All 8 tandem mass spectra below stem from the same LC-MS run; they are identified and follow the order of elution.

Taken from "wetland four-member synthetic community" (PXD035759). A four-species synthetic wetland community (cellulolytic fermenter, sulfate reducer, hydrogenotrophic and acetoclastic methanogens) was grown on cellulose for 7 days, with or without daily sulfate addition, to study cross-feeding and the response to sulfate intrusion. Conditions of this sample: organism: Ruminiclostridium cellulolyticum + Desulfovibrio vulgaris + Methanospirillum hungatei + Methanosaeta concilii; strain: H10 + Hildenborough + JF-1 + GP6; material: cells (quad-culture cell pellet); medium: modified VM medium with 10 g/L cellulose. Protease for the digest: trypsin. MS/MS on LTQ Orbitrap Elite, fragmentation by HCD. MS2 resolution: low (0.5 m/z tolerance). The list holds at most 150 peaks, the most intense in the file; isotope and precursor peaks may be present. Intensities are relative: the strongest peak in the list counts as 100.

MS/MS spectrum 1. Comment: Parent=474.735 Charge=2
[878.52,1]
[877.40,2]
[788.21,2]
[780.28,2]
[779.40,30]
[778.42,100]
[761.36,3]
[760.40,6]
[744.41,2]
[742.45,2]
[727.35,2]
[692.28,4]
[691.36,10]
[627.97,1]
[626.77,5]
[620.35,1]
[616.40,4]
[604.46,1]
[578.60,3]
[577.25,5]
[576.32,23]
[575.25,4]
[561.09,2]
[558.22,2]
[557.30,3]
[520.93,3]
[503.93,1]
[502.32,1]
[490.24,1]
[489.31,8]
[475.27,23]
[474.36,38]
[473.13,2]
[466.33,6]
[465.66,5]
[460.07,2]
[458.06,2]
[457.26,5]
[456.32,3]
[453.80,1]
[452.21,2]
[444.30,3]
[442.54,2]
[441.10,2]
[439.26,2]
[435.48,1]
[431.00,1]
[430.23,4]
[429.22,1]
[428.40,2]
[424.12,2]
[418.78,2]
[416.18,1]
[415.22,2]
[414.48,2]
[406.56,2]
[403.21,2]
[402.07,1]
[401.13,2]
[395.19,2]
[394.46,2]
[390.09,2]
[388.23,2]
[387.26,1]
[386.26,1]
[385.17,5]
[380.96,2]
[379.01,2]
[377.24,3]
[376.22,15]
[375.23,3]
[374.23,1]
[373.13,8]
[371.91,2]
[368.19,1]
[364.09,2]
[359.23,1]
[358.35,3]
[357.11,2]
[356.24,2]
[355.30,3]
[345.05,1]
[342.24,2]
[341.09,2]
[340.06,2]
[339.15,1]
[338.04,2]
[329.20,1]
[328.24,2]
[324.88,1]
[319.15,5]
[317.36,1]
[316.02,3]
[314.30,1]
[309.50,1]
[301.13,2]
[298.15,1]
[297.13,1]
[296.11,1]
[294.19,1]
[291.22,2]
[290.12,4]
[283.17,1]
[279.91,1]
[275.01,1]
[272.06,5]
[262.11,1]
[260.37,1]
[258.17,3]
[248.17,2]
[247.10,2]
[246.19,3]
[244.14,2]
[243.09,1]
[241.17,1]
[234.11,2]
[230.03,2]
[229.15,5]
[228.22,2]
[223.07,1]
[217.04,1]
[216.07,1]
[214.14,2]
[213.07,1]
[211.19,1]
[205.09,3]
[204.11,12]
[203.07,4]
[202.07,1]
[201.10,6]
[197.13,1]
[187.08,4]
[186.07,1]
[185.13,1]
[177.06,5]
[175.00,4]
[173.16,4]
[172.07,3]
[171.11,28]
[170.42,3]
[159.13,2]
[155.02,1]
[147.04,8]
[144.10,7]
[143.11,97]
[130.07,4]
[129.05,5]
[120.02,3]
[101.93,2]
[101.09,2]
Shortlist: {"AVSDSLGN[Deamidated]GK": "98%"}
Explained intensity: 53% | From protein: DUF362 domain-containing protein (Ccel_0906, B8I8P5)
Ions assigned: 143.11 = a2+, 147.04 = y1+, 171.11 = b2+, 187.08 = y2-NH3+, 204.11 = y2+, 258.17 = b3+, 301.13 = y3-H2O+, 319.15 = y3+, 373.13 = b4+, 374.23 = b4+ 13C, 376.22 = y4+, 377.24 = y4+ 13C, 489.31 = y5+, 490.24 = y5+ 13C, 576.32 = y6+, 577.25 = y6+ 13C, 691.36 = y7+, 692.28 = y7+ 13C, 760.40 = y8-H2O+, 778.42 = y8+, 779.40 = y8+ 13C, 877.40 = y9+, 878.52 = y9+ 13C

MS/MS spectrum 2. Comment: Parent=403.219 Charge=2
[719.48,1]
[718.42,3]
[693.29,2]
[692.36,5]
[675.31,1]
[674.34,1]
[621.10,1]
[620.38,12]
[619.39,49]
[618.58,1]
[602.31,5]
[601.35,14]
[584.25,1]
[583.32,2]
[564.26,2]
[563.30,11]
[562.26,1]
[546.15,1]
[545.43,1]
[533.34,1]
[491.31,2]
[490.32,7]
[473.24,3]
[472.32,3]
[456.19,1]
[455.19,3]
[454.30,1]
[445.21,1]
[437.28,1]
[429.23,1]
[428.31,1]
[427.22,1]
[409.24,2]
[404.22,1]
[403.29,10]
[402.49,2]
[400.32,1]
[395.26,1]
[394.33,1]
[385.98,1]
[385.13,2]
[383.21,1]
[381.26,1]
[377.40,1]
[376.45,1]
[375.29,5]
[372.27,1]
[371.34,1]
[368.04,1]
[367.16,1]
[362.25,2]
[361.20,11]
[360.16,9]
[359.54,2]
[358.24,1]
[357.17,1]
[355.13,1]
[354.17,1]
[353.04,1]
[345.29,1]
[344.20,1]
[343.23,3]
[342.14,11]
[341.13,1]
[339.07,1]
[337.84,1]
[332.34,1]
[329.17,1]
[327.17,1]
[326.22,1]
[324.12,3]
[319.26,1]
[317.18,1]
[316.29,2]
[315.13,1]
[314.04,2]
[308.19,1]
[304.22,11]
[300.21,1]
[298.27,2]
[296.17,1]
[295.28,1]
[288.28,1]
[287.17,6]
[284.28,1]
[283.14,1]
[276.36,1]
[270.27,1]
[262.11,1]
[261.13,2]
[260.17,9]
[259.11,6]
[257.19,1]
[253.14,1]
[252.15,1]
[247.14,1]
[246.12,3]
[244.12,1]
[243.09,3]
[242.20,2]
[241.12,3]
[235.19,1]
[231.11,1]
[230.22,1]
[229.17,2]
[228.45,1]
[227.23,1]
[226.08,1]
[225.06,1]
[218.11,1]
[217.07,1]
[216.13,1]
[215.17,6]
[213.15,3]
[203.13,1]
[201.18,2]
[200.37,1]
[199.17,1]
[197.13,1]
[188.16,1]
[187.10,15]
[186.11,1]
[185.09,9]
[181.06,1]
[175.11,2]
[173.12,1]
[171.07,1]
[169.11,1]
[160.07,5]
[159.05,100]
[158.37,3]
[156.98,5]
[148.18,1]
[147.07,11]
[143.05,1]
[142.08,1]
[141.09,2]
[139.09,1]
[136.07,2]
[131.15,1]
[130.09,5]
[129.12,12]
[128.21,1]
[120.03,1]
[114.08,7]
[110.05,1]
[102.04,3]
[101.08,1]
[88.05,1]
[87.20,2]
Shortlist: {"SVEETLK": "99%"}
Explained intensity: 52% | From protein: Histone family protein DNA-binding protein (Ccel_2424, B8I5L8) | Peptide ends: one end was not made by the enzyme
Ions assigned: 129.12 = y1-H2O+, 147.07 = y1+, 159.05 = a2+, 187.10 = b2+, 243.09 = y2-NH3+, 260.17 = y2+, 360.16 = y6++, 361.20 = y3+, 362.25 = y3+ 13C, 472.32 = y4-H2O+, 490.32 = y4+, 491.31 = y4+ 13C, 601.35 = y5-H2O+, 619.39 = y5+, 620.38 = y5+ 13C, 718.42 = y6+, 719.48 = y6+ 13C

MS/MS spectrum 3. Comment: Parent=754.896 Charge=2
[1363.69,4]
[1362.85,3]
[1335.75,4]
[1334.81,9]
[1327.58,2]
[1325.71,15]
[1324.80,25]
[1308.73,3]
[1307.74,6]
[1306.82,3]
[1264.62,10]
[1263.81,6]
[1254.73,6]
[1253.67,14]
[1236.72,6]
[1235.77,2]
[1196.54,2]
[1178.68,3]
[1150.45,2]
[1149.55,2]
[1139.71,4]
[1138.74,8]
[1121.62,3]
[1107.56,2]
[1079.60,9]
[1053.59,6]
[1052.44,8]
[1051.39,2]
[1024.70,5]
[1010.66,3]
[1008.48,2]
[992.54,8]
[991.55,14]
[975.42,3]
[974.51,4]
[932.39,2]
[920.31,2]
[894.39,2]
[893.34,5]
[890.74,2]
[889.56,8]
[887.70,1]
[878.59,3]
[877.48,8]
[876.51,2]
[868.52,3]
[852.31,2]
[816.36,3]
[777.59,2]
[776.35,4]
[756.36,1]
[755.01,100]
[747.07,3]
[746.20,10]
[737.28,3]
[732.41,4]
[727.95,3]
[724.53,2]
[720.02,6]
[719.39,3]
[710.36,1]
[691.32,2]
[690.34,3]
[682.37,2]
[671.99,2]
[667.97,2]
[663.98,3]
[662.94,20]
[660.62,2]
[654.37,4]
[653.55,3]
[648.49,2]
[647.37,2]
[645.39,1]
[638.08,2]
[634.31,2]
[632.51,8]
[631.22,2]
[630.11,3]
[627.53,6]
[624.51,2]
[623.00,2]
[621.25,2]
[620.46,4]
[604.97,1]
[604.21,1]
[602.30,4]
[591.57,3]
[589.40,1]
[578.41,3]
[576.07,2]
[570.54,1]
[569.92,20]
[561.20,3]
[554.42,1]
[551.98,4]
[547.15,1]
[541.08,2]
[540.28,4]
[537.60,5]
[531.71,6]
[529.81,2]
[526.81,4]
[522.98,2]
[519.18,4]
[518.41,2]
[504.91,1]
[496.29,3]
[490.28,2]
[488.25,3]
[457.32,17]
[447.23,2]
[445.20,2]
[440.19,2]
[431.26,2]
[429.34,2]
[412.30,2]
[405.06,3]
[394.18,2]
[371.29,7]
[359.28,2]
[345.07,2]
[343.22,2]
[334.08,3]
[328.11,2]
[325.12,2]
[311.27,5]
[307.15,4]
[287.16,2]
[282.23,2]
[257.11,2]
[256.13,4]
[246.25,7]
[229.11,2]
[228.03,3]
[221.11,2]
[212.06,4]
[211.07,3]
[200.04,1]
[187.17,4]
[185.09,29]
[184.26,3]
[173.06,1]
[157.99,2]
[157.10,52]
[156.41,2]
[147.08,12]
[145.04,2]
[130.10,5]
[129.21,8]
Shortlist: {"AIADFNTRYPNVK": "99%"}
Explained intensity: 46% | From protein: Extracellular solute-binding protein family 1 (Ccel_2112, B8I424) | Peptide ends: one end was not made by the enzyme
Ions assigned: 129.21 = y1-H2O+, 147.08 = y1+, 157.10 = a2+, 185.09 = b2+, 246.25 = y2+, 256.13 = b3+, 371.29 = b4+, 457.32 = y4+, 490.28 = a5+, 518.41 = b5+, 569.92 = y9++, 620.46 = y5+, 627.53 = y10++, 662.94 = y11++, 746.20 = parent-H2O++, 877.48 = y7+, 878.59 = y7+ 13C, 889.56 = b8+, 890.74 = b8+ 13C, 991.55 = y8+, 992.54 = y8+ 13C, 1052.44 = b9+, 1053.59 = b9+ 13C, 1138.74 = y9+, 1139.71 = y9+ 13C, 1149.55 = b10+, 1236.72 = y10-NH3+, 1253.67 = y10+, 1254.73 = y10+ 13C, 1263.81 = b11+, 1307.74 = y11-NH3+, 1308.73 = y11-NH3+ 13C, 1324.80 = y11+, 1325.71 = y11+ 13C, 1362.85 = b12+

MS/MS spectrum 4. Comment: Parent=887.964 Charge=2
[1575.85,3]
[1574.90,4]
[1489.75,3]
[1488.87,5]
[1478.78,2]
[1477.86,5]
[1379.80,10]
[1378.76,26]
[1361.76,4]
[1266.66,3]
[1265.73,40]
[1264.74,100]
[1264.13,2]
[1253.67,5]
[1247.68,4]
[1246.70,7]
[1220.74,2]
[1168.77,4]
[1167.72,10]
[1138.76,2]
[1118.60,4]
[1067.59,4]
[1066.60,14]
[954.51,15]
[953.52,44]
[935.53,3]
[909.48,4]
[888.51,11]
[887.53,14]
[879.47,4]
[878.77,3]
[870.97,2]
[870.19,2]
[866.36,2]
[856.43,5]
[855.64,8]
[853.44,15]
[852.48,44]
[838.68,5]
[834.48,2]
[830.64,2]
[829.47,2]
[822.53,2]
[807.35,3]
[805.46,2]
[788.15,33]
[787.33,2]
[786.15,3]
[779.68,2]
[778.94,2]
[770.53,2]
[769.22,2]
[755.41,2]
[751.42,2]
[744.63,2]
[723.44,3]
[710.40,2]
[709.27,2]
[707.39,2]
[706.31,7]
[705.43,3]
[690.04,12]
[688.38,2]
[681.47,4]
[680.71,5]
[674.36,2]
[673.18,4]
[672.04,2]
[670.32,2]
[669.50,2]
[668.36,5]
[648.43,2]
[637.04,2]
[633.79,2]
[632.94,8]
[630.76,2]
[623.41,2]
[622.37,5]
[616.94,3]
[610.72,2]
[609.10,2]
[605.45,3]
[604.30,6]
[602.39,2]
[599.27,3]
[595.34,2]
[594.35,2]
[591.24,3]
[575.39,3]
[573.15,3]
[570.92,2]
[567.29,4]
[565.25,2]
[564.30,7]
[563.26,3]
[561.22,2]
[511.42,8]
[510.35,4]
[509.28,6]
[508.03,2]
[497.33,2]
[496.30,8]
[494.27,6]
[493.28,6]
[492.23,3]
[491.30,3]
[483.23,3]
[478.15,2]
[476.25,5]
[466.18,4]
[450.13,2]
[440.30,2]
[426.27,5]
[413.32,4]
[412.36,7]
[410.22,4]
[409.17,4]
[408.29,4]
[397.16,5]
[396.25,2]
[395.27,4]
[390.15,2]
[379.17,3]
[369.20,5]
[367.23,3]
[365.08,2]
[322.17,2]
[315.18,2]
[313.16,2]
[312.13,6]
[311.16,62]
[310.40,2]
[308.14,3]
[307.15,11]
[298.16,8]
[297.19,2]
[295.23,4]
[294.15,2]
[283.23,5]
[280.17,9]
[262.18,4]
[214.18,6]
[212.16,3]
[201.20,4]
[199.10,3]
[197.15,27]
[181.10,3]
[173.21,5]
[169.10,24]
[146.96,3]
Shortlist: {"VTPVNPTITPSTASFDK": "99%"}
Explained intensity: 50% | From protein: Cellulosome anchoring protein cohesin region (Ccel_0728, B8I7V0) | Peptide ends: one end was not made by the enzyme
Ions assigned: 173.21 = a2+, 201.20 = b2+, 262.18 = y2+, 280.17 = b3-H2O+, 298.16 = b3+, 493.28 = b5-H2O+, 496.30 = y4+, 497.33 = y4+ 13C, 511.42 = b5+, 567.29 = y5+, 632.94 = y12++, 668.36 = y6+, 669.50 = y6+ 13C, 690.04 = y13++, 755.41 = y7+, 788.15 = y15++, 805.46 = b8-NH3+, 822.53 = b8+, 834.48 = y8-H2O+, 852.48 = y8+, 853.44 = y8+ 13C, 935.53 = y9-H2O+, 953.52 = y9+, 954.51 = y9+ 13C, 1066.60 = y10+, 1067.59 = y10+ 13C, 1167.72 = y11+, 1168.77 = y11+ 13C, 1246.70 = y12-H2O+, 1264.74 = y12+, 1265.73 = y12+ 13C, 1361.76 = y13-NH3+, 1378.76 = y13+, 1379.80 = y13+ 13C, 1477.86 = y14+, 1478.78 = y14+ 13C, 1574.90 = y15+, 1575.85 = y15+ 13C

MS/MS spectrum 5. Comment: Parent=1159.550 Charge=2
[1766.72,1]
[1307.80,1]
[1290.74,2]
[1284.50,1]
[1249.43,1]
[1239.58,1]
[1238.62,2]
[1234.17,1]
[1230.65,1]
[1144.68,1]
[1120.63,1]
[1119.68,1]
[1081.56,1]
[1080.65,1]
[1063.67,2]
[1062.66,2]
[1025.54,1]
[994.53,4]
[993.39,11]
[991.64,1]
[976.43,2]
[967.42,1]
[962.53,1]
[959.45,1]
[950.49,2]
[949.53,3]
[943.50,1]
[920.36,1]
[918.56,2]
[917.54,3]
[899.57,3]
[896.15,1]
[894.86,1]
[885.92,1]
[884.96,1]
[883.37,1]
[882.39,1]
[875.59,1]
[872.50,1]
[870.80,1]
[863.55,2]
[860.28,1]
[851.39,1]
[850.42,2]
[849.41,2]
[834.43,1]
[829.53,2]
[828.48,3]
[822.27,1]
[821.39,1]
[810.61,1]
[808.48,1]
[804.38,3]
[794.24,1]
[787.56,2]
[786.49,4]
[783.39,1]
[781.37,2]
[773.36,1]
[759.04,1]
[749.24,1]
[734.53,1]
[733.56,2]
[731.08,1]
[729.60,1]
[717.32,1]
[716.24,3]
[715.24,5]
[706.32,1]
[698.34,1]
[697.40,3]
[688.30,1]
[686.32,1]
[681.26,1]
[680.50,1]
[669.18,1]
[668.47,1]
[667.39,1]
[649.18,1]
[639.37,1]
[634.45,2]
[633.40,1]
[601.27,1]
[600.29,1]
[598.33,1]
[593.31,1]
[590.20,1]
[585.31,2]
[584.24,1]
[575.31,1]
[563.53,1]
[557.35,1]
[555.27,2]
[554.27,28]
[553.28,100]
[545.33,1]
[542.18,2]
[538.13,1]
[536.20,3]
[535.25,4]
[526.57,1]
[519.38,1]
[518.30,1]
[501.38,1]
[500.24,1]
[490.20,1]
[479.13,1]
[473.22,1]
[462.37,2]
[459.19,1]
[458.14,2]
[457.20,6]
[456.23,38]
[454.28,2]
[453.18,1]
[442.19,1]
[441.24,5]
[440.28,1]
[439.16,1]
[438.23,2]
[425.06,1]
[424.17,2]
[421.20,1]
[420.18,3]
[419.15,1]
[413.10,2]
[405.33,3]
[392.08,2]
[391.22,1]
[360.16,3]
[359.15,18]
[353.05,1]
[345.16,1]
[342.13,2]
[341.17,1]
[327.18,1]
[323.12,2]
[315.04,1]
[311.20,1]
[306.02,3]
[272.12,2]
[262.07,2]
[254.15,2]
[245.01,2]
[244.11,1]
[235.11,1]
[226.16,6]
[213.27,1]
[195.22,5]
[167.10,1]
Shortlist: {"ISAFVGGTLAYGSTPDGGNPPPQD": "99%"}
Explained intensity: 56% | From protein: Cellulosome anchoring protein cohesin region (Ccel_0728, B8I7V0) | Peptide ends: one end was not made by the enzyme
Ions assigned: 245.01 = y2-NH3+, 254.15 = b3-H2O+, 359.15 = y3+, 360.16 = y3+ 13C, 438.23 = y4-H2O+, 456.23 = y4+, 457.20 = y4+ 13C, 535.25 = y5-H2O+, 553.28 = y5+, 554.27 = y5+ 13C, 733.56 = b8+, 734.53 = b8+ 13C, 781.37 = y8+, 828.48 = b9-H2O+, 829.53 = b9-H2O+ 13C, 899.57 = b10-H2O+, 917.54 = b10+, 918.56 = b10+ 13C, 993.39 = y10+, 994.53 = y10+ 13C, 1238.62 = y13+, 1239.58 = y13+ 13C

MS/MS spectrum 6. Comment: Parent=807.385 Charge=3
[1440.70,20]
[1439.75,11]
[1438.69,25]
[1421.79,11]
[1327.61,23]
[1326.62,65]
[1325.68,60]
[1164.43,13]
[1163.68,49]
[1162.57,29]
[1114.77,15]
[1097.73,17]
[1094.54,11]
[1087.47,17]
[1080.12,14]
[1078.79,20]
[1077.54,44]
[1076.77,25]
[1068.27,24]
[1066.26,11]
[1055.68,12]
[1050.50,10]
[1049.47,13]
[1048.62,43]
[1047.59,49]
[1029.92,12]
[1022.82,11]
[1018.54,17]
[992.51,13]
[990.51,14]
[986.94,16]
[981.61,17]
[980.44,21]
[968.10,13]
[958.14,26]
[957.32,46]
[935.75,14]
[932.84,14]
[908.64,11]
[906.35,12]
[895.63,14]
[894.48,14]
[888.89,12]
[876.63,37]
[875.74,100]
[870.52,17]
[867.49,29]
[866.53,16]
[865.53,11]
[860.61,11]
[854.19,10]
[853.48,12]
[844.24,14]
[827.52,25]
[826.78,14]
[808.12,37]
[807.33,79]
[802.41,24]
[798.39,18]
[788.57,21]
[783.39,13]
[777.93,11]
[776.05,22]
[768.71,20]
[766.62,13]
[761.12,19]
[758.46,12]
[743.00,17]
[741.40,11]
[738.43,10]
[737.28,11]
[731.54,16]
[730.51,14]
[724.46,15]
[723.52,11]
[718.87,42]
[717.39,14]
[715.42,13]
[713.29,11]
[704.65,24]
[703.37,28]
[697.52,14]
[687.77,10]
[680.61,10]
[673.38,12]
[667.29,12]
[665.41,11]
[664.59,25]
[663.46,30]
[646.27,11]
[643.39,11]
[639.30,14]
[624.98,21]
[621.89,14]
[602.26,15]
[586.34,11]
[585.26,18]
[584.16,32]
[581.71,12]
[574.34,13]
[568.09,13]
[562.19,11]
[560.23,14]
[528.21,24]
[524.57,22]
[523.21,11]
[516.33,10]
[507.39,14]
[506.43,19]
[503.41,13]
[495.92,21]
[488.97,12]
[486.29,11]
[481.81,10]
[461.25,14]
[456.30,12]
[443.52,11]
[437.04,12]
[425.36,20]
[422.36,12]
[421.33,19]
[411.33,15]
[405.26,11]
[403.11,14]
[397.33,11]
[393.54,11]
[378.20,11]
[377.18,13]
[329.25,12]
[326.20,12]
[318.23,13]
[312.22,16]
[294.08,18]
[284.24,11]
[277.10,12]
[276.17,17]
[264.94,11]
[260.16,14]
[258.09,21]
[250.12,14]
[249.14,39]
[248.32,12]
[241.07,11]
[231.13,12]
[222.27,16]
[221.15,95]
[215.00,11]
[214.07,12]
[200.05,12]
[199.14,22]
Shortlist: {"TFQEYPTLIYDGPYSDHMLK at M+2": "99%"}
Explained intensity: 23% | From protein: Germination protein YpeB (Ccel_0036, B8I3U7)
Ions assigned: 221.15 = a2+, 231.13 = b2-H2O+, 249.14 = b2+, 377.18 = b3+, 584.16 = y15+++, 643.39 = y5+, 663.46 = y11++, 730.51 = y6+, 867.49 = b7+, 875.74 = y15++, 957.32 = y16++, 980.44 = b8+, 990.51 = y8+, 1047.59 = y9+, 1080.12 = b18++, 1162.57 = y10+, 1325.68 = y11+, 1438.69 = y12+, 1439.75 = y12+ 13C

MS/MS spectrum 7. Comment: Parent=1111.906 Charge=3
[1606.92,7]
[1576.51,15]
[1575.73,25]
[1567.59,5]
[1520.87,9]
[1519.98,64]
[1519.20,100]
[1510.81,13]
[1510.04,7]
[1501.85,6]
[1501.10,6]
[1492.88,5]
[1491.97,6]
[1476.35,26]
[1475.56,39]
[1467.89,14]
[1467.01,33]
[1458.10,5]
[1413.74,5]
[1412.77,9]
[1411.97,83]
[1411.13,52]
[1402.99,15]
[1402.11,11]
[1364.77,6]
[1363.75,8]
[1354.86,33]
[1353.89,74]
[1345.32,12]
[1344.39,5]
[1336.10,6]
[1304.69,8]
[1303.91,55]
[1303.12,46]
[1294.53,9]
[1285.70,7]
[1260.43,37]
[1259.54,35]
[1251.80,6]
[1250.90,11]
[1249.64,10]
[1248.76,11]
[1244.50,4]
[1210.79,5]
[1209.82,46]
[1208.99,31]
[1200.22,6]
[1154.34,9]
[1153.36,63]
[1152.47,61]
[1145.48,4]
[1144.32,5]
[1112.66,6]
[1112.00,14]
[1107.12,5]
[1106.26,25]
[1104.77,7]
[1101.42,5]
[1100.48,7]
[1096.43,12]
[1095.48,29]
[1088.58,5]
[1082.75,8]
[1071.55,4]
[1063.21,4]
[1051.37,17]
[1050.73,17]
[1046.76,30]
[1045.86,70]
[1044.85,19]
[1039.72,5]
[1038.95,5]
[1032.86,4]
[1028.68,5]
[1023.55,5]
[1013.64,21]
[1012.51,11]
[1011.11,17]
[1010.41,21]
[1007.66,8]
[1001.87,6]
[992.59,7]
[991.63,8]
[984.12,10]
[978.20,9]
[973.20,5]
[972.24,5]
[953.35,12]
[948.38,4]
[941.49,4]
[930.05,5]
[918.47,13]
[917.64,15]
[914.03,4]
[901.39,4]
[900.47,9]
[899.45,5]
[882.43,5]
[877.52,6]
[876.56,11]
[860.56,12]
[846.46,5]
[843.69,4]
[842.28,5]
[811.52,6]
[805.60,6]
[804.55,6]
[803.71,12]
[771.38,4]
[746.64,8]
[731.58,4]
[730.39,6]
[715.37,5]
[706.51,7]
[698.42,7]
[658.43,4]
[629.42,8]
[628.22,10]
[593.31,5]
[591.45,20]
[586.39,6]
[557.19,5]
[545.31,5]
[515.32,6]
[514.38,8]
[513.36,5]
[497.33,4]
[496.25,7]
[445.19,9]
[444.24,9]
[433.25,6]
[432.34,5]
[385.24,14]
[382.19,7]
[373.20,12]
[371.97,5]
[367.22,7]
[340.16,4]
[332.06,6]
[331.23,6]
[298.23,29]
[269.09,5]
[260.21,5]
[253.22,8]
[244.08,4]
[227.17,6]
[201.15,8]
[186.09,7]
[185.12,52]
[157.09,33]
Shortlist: {"ALLSQDTSTINVANADIN[Deamidated]KDGSIDAVDFALLK": "85%", "ALLSQDTSTINVAN[Deamidated]ADINKDGSIDAVDFALLK": "5%"}
Explained intensity: 46% | From protein: Glucanase (Ccel_0732, B8I7V4)
Ions assigned (first sequence): 157.09 = a2+, 185.12 = b2+, 260.21 = y2+, 298.23 = b3+, 367.22 = b4-H2O+, 373.20 = y3+, 385.24 = b4+, 444.24 = y4+, 513.36 = b5+, 591.45 = y5+, 628.22 = b6+, 706.51 = y6+, 860.56 = y16++, 876.56 = y8+, 877.52 = y8+ 13C, 899.45 = b9-H2O+, 900.47 = b9-NH3+, 901.39 = b9-NH3+ 13C, 953.35 = y18++, 984.12 = y28+++, 991.63 = y9+, 1010.41 = y19++, 1012.51 = b10-H2O+, 1045.86 = y20++, 1050.73 = y30+++, 1095.48 = y21++, 1104.77 = y10+, 1106.26 = parent-H2O+++, 1152.47 = y22++, 1208.99 = y23++, 1248.76 = y12+, 1249.64 = y12+ 13C, 1250.90 = y24-H2O++, 1259.54 = y24++, 1303.12 = y25++, 1353.89 = y26++, 1363.75 = y13+, 1364.77 = y13+ 13C, 1411.13 = y27++, 1475.56 = y28++, 1519.20 = y29++, 1575.73 = y30++, 1606.92 = y15+

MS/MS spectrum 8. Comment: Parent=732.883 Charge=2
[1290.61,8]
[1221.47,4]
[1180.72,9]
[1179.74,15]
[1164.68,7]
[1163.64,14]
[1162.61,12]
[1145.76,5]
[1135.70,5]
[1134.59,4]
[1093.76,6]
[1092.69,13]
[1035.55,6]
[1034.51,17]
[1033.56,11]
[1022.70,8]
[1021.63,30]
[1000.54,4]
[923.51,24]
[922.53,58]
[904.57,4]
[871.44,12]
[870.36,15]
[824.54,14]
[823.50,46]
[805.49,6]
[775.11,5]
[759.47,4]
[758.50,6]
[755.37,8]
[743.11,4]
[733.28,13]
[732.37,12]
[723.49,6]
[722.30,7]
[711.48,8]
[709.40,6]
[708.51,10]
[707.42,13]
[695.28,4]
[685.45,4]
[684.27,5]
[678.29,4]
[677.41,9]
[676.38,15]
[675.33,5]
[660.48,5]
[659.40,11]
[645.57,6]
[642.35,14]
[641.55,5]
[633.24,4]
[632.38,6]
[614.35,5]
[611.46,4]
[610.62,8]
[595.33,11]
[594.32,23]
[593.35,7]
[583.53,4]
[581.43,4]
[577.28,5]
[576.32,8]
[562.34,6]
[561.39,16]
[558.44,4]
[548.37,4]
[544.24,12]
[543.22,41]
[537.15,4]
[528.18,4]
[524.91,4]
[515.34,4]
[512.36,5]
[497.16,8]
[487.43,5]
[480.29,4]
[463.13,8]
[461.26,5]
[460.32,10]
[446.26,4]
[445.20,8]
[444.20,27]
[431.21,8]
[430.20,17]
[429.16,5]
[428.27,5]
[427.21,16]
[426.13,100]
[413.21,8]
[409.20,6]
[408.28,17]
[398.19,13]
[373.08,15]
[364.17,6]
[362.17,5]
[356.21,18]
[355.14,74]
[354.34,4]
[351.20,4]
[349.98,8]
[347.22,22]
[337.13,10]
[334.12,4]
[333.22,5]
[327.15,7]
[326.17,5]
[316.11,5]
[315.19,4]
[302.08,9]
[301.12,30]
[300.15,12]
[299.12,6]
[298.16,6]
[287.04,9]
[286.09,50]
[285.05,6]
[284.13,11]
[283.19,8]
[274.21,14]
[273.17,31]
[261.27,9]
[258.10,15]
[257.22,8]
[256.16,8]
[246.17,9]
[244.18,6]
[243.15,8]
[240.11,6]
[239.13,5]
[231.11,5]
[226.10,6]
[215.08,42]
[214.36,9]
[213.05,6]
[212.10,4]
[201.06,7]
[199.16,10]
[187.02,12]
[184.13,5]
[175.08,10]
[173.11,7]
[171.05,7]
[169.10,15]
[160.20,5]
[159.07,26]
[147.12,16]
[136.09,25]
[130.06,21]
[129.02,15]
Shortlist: {"[Formyl]-DAASAVVFDTLTVK": "90%"}
Explained intensity: 49% | From protein: SLH domain-containing protein (Ccel_3398, B8I1Q1)
Ions assigned: 129.02 = y1-H2O+, 130.06 = y1-NH3+, 147.12 = y1+, 187.02 = a2+, 215.08 = b2+, 246.17 = y2+, 258.10 = a3+, 286.09 = b3+, 347.22 = y3+, 355.14 = b4-H2O+, 356.21 = b4-H2O+ 13C, 373.08 = b4+, 426.13 = b5-H2O+, 427.21 = b5-H2O+ 13C, 444.20 = b5+, 445.20 = b5+ 13C, 460.32 = y4+, 515.34 = a6+, 543.22 = b6+, 544.24 = b6+ 13C, 561.39 = y5+, 562.34 = y5+ 13C, 614.35 = a7+, 642.35 = b7+, 659.40 = y6-NH3+, 660.48 = y6-NH3+ 13C, 676.38 = y6+, 805.49 = y7-H2O+, 823.50 = y7+, 824.54 = y7+ 13C, 922.53 = y8+, 923.51 = y8+ 13C, 1021.63 = y9+, 1022.70 = y9+ 13C, 1092.69 = y10+, 1093.76 = y10+ 13C, 1162.61 = y11-NH3+, 1179.74 = y11+, 1180.72 = y11+ 13C, 1290.61 = a13+